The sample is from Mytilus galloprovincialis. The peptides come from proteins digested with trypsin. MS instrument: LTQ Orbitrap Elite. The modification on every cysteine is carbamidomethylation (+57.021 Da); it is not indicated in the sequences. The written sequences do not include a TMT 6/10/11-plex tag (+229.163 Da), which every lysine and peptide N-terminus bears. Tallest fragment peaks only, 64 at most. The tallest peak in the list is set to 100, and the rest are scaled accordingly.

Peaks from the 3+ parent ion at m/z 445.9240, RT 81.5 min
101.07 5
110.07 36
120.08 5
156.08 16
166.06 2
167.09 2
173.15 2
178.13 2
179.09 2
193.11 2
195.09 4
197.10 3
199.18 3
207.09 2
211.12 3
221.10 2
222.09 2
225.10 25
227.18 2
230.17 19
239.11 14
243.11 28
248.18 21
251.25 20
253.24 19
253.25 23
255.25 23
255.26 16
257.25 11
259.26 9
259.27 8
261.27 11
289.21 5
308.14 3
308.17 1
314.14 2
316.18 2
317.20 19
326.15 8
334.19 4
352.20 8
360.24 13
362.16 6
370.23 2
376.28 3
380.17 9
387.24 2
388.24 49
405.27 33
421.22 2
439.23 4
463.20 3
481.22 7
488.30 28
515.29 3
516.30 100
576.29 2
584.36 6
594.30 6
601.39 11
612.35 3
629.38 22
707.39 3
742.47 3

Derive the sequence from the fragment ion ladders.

A neutral mass of 1334.750 Da follows from the precursor at m/z 445.9240 with charge 3+.

y series, read from the C-terminus, starting from water plus a proton (19.018):
y1 156.08: +137.06 = H
y2 243.11: +87.03 = S
y3 380.17: +137.06 = H
y4 481.22: +101.05 = T
y5 594.30: +113.08 = L/I
y6 707.39: +113.09 = L/I
MH+ - last y ion: 628.37 = a gap, not read here

Reading from the N-terminal end, the b series starts at a proton (1.007):
b1 317.20: +316.19 = S with the terminal +229.16
b2 388.24: +71.04 = A
b3 516.30: +128.06 = Q
b4 629.38: +113.08 = L/I
b5 742.47: +113.09 = L/I

For the matched peptide, SAQILLTHSH, the calculated mass is 1334.751 Da. Telling L from I takes more than these masses.

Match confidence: very high, 99%
Fragment ions: y1 = 156.08; y2 = 243.11; y3 = 380.17; y4 = 481.22; y5 = 594.30; y6 = 707.39; b1 = 317.20; b2 = 388.24; b3 = 516.30; b4 = 629.38; b5 = 742.47; y2-H2O = 225.10; y3-H2O = 362.16; y4-H2O = 463.20; y5-H2O = 576.29; b2-H2O = 370.23; b4-NH3 = 612.35; a1 = 289.21; a2 = 360.24; a3 = 488.30; a4 = 601.39; internal-IL-CO = 199.18; internal-TH-CO = 211.12; internal-TH-H2O = 221.10; internal-IL = 227.18; internal-TH = 239.11; internal-THS-H2O = 308.14; internal-THS = 326.15; internal-LTH-H2O = 334.19; internal-LTH = 352.20; internal-LTHS = 439.23; imm Q = 101.07; imm H = 110.07; cleaved tag = 230.17